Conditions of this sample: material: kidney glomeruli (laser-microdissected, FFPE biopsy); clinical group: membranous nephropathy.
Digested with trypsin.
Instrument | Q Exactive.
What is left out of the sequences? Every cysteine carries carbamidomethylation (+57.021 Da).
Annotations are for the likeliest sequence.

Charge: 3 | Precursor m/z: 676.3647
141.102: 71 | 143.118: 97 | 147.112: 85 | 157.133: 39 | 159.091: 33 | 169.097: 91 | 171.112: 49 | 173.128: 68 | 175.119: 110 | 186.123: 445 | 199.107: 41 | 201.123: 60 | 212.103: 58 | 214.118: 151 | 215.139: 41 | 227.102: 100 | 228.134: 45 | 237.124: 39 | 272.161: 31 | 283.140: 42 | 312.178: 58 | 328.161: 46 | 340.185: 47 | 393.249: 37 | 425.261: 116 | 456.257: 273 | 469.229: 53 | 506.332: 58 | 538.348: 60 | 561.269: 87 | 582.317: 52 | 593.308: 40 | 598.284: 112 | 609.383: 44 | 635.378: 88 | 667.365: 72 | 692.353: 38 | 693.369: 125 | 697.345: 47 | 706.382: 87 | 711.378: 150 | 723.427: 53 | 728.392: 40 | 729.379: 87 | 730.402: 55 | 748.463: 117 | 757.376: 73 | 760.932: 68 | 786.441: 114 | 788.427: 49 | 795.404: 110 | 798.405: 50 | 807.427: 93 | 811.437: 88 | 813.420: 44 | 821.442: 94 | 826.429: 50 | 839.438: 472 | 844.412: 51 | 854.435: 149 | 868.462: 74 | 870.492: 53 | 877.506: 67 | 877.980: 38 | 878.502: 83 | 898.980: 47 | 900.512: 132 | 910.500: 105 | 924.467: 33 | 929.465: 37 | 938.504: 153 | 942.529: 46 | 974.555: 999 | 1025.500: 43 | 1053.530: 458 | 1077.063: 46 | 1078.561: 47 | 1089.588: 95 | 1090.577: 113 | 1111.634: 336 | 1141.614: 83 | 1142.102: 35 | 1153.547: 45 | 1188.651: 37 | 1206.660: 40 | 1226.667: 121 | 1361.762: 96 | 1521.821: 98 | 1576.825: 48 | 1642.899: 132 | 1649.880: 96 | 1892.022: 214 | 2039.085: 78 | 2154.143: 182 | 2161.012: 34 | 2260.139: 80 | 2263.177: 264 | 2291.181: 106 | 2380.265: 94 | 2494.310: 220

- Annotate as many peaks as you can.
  [(147.112, "y1 +K"), (393.249, "y3 +FV"), (506.332, "y4 +L"), (635.378, "y5 +E"), (748.463, "y6 +I"), (877.506, "y7 +E"), (974.555, "y8 +P"), (1089.588, "y9 +D"), (1188.651, "y10 +V"), (456.257, "b4"), (711.378, "b7 +PGT"), (839.438, "b8 +Q"), (938.504, "b9 +V"), (1053.530, "b10 +D"), (729.379, "y13-17^2"), (593.308, "b6-17"), (693.369, "b7-18"), (272.161, "a3"), (811.437, "a8"), (340.185, "int(PEI)"), (469.229, "int(PEIE)"), (582.317, "int(PEIEL)"), (598.284, "int(PGTQVD)")]

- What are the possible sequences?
  1) [Acetyl]-SGLRPGTQVDPEIELFVK - secure